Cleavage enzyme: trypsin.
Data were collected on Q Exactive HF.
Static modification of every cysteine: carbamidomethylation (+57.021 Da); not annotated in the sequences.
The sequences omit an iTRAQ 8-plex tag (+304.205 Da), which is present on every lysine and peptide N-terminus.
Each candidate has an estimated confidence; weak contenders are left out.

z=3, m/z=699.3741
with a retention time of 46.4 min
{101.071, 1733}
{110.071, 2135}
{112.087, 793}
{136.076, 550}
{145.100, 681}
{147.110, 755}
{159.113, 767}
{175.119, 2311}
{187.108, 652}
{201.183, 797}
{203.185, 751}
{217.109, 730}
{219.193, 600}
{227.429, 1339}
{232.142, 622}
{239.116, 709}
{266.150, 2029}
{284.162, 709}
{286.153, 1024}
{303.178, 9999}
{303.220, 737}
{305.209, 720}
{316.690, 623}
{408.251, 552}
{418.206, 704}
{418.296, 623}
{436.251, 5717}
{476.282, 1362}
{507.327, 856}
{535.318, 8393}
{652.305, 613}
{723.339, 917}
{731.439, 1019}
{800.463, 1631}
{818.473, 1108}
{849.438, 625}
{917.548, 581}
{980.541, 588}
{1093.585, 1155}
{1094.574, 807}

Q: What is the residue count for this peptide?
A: 16 residues long.

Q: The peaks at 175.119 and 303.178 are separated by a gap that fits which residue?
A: The two peaks differ by 128.059; this matches glutamine (Q), residue mass 128.059.

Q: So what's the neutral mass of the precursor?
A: 2095.100 Da. Working: subtract the proton mass 1.00728 from the m/z, then multiply by 3.

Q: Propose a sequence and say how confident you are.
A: MVPVSVQQSLAAYN[+0.9840]QR (firm)

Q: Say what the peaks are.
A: 303.178 [y2]; 535.318 [b2]; 436.251 [b1]; 175.119 [y1]; 266.150 [internal PVS-H2O]; 101.071 [imm Q]; 800.463 [b5-H2O]; 818.473 [b5]; 286.153 [y2-NH3]; 731.439 [b4]; 723.339 [y6]; 507.327 [a2]; 112.087 [imm R-NH3]; 159.113 [internal VS-CO]; 284.162 [internal PVS]; 418.206 [y3]; 187.108 [internal VS]; 652.305 [y5]; 917.548 [b6]; 408.251 [a1]; 136.076 [imm Y]